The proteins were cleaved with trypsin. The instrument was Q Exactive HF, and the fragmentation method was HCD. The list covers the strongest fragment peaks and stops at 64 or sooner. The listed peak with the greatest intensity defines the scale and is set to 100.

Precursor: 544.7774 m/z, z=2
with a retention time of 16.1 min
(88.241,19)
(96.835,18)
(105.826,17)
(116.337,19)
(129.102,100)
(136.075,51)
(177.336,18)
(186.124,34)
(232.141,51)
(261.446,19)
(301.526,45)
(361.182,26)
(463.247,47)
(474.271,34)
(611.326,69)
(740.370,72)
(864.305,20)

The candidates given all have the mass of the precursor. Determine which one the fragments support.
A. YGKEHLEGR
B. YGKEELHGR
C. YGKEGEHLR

A, sequence YGKEHLEGR. Matches (b and y ions) = 6 for A, 4 for B and 3 for C.

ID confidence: 99%
Labelled peaks:
y6: 740.370
y5: 611.326
y2: 232.141
imm. Y: 136.075
y8^2+: 463.247
GK internal: 186.124
y4: 474.271
y3: 361.182